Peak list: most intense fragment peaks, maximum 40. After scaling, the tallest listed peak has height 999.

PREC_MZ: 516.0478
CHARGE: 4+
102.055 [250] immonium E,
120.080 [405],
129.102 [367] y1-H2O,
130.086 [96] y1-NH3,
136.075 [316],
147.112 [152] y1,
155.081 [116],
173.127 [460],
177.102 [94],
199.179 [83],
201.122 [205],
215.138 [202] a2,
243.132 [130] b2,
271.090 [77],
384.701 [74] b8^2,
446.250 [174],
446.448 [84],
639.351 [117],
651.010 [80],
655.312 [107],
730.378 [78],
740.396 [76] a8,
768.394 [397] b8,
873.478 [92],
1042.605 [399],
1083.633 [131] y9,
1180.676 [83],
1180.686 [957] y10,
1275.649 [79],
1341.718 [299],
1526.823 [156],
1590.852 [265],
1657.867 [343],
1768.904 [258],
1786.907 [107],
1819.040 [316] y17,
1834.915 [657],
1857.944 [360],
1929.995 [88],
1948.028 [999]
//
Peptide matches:
#1 IEGRPGASLPPLNLKELEK (fairly confident)
Formula: C92H157N25O28; Calculated mass: 2060.1630 Da; Mass error: -0.4 ppm; Residues whose order the peaks leave open: I1-E2, G3-S8, P11-E18

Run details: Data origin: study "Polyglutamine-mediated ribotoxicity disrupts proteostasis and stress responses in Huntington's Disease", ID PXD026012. Organisms in this study: Homo sapiens and Mus musculus. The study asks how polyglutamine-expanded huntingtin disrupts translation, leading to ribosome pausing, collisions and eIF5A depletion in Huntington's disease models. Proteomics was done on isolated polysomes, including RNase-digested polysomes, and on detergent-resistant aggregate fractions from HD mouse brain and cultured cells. Sample details: method: HCD, Orbitrap MS/MS peak list (MaxQuant). The enzyme used for digestion was trypsin. Where isotope peaks gave a fragment's charge, it was converted to its singly charged m/z.